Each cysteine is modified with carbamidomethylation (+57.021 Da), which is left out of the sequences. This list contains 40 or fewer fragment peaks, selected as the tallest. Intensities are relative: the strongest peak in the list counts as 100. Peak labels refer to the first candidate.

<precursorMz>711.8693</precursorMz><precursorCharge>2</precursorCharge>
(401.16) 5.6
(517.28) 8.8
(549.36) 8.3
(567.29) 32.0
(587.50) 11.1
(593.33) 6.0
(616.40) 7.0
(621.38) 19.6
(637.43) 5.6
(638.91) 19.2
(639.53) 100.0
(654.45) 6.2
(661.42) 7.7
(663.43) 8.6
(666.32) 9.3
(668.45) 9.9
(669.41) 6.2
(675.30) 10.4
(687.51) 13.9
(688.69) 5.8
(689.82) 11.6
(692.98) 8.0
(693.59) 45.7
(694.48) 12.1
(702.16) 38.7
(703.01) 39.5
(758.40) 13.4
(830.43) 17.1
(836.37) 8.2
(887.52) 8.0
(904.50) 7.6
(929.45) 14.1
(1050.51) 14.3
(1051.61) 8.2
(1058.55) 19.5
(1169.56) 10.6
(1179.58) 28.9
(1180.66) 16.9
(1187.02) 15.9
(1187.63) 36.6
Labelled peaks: y3 +FTK(+6.02) = 401.16, y4 +W = 587.50, y6 +NE = 830.43, y7 +V = 929.45, y8 +E = 1058.55, y9 +E = 1187.63, y10^2 +K(+6.02) = 661.42, b5 = 593.33, b7 +NE = 836.37, b9 +WF = 1169.56, parent-18^2 = 703.01
Best match: TK(+6.02)EEVNEWFTK(+6.02)
Match confidence: near certain
Other possibilities: none
Modified residues: a heavy SILAC label on K2 and a heavy SILAC label on K11
Molecular formula: C52[13C]12H95N15O21
Calculated mass: 1421.7230 Da
Cleavages seen: 8 of 10
Residues the ladder does not order: N6-E7, T10-K11

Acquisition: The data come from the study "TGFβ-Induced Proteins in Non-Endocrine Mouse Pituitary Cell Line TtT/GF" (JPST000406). Organism of origin: Mus musculus. Sample details: strain: TtT/GF; material: cultured cells; silac mix: vehicle (light) and SB431542 TGFβ receptor I inhibitor (heavy); fraction: fraction 5. Proteins were digested with trypsin. Acquisition instrument: LTQ Orbitrap. The fragment scans are low resolution (about ±0.5 m/z).